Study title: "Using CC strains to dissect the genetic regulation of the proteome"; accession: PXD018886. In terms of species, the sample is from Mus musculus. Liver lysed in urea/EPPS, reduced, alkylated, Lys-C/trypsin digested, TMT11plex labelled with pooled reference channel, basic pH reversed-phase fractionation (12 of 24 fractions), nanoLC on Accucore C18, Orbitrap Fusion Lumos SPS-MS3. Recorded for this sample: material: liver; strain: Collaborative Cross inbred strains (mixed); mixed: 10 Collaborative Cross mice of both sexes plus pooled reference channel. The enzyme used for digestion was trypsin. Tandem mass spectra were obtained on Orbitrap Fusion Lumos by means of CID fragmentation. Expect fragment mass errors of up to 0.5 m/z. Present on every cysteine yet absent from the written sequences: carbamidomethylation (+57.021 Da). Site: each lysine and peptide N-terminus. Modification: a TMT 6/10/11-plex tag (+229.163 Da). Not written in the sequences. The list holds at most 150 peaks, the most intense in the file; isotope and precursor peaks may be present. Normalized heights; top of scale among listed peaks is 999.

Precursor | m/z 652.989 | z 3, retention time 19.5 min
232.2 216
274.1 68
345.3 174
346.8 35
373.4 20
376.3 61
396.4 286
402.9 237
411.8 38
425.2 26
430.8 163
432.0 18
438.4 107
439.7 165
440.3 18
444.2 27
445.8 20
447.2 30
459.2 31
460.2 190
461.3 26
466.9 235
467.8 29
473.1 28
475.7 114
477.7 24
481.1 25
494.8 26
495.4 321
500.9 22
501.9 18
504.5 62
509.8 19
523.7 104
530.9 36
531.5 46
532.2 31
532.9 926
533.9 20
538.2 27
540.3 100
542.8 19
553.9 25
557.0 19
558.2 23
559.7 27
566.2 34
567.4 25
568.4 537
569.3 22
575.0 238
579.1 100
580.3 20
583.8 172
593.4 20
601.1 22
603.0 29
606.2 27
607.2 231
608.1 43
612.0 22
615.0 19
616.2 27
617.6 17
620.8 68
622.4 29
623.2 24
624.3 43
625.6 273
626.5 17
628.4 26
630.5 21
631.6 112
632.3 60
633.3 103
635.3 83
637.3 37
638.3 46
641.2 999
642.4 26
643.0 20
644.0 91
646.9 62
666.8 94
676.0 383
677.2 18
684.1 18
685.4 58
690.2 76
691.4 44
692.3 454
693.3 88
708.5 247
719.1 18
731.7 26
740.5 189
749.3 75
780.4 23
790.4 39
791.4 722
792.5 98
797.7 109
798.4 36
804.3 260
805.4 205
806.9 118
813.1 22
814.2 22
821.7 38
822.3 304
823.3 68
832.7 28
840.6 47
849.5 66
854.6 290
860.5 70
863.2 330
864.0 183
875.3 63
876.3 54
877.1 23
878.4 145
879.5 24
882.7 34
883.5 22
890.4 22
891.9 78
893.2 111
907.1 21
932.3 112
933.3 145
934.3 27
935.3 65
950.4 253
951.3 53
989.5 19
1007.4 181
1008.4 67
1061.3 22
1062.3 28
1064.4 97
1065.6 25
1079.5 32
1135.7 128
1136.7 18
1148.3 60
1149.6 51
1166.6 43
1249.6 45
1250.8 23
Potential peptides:
- DSFIVSEGANTM[+15.9949]DIGR (prob. 99%)
Mods: oxidation on M12
Elemental formula: C79[13C]4H134N21[15N]O30S
Theoretical neutral mass: 1955.9461 Da
Explained intensity: 49%
Cleavages seen: 11 of 15
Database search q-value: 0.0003
Protein: 2-hydroxyacyl-CoA lyase 1 (Hacl1, Q9QXE0)
Protein positions: 394-409
Taxon: Mus musculus
Precursor neutral mass: 1955.945 Da
Residues whose order the peaks leave open: D1-F3, D13-I14, G15-R16
Explained peaks: 232.2 [y2] | 460.2 [y4] | 607.2 [y5] | 822.3 [y7] | 893.2 [y8] | 950.4 [y9] | 475.7 [y9++] | 1079.5 [y10] | 540.3 [y10++] | 583.8 [y11++] | 633.3 [y12++] | 579.1 [b3] | 692.3 [b4] | 791.4 [b5] | 878.4 [b6] | 1007.4 [b7] | 1064.4 [b8] | 532.9 [b8++] | 1135.7 [b9] | 568.4 [b9++] | 1249.6 [b10] | 676.0 [b11++] | 863.2 [b14++] | 804.3 [y7-H2O] | 932.3 [y9-H2O] | 523.7 [b8-H2O++] | 666.8 [b11-H2O++] | 740.5 [b12-H2O++] | 806.9 [y15++ or b13++] | 461.3 [y4 iso1] | 580.3 [b3 iso1] | 608.1 [y5 iso1] | 693.3 [b4 iso1] | 792.5 [b5 iso1] | 823.3 [y7 iso1] | 879.5 [b6 iso1] | 951.3 [y9 iso1] | 1008.4 [b7 iso1] | 1065.6 [b8 iso1] | 1136.7 [b9 iso1] | 1250.8 [b10 iso1]